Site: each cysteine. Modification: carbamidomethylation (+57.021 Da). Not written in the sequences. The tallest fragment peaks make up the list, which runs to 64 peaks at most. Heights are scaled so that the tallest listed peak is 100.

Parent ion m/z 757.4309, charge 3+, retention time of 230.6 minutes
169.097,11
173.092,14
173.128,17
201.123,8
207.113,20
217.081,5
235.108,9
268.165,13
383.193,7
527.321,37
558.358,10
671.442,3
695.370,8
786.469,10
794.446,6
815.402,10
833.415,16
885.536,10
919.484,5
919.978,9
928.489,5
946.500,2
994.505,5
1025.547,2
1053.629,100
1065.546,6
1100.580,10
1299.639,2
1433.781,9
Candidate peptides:
- TAIGSFQGALATVPAVDLGAAVIK	90%
Modifications: none
Precursor error: +1.2 ppm
Intensity explained: 84%
Residues whose order the peaks leave open: T1-A2, I3-A9, A11-V13, P14-A15, G19-K24
Fragment annotation:
1053.629: y11
527.321: y11^2
207.113: SF-CO internal
173.128: TV-CO internal
833.415: b9
173.092: b2
268.165: b3-H2O
169.097: PA internal
786.469: y8
558.358: y6
815.402: b9-H2O
885.536: y9
1100.580: b12-H2O
235.108: SF internal
201.123: TV internal
383.193: PAVD internal
928.489: b10-H2O
671.442: y7
946.500: b10

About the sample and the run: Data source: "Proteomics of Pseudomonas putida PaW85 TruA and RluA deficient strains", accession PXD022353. Sample: Pseudomonas putida KT2440. Recorded for this sample: strain: PaW85 (KT2440 isogenic); material: whole cells; genotype: wild type; medium: M9 glucose + casamino acids; time: mid-log phase. Digestion of the proteins employed trypsin. Analysis was carried out on LTQ Orbitrap XL.